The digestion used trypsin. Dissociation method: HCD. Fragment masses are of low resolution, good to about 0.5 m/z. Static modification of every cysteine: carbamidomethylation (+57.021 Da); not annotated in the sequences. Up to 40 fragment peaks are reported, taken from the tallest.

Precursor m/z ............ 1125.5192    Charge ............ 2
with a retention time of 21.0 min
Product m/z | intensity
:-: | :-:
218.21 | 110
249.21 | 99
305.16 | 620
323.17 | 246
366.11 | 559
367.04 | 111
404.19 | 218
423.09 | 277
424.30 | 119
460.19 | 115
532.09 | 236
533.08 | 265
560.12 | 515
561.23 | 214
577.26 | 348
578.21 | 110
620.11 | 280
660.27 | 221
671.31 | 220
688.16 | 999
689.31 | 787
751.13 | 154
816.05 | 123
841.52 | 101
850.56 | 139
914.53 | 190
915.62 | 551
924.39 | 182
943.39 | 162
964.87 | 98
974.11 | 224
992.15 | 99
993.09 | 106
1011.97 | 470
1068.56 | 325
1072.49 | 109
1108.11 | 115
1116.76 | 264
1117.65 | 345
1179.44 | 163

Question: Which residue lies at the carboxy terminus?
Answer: K (lysine).

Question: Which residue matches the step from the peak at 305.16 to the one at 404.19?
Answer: Delta = 99.03; match: valine (V) (residue mass 99.07).

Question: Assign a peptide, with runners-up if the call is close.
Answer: {"DLHGHQPEGTSVNEESEVSAK": "99%"}

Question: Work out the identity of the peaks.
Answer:
m/z 218.21: y2+ +AK
m/z 305.16: y3+ +S
m/z 404.19: y4+ +V
m/z 533.08: y5+ +E
m/z 620.11: y6+ +S
m/z 992.15: y9+ +NEE
m/z 366.11: b3+ +DLH
m/z 423.09: b4+ +G
m/z 560.12: b5+ +H
m/z 688.16: b6+ +Q
m/z 1072.49: b10+
m/z 816.05: b15++
m/z 671.31: b6-NH3+
m/z 532.09: a5+
m/z 660.27: a6+
m/z 943.39: a9+
m/z 914.53: y17++ or b8+
m/z 1116.76: parent-H2O++
m/z 367.04: b3+ isotope
m/z 561.23: b5+ isotope

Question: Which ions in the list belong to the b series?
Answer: b3, b4, b5, b6, b10 and b15.

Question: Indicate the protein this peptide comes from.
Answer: D-alanyl-D-alanine carboxypeptidase DacA (dacA, P08750), residues 178 to 198.

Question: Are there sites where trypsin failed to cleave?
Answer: No, none.